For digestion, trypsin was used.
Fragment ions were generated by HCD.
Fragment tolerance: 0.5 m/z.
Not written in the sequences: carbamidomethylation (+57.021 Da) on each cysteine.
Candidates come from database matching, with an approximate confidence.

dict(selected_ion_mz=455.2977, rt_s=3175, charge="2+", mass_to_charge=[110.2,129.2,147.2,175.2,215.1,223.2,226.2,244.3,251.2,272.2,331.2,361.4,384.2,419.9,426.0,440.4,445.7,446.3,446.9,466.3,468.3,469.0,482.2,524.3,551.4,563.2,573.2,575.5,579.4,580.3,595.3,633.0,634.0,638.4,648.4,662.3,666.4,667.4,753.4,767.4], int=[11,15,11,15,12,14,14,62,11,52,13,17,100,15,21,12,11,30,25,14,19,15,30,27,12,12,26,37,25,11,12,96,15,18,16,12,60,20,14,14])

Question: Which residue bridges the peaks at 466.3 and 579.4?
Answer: gap=113.1; residue=leucine or isoleucine (L/I); residue mass=113.1

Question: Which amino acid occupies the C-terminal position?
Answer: Residue: lysine (K).

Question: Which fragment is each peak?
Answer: a1 or y1-H2O (129.2); y1 (147.2); y2-H2O (226.2); y2 (244.3); y5^2 (272.2); y3 (331.2); p-H2O^2 (446.3); b4 (466.3); b5 (579.4); b5 M+1 (580.3); b6-H2O (648.4); b6 (666.4); b6 M+1 (667.4); y7 (753.4)

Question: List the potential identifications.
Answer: RIPVLSPK (confidence 90%); or RSPVLLPK (confidence 5%)

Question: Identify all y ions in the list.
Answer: y1, y2, y3, y5 and y7.

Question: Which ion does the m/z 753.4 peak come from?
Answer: m/z 753.4 is y7: the last 7 residues (IPVLSPK), charge 1+.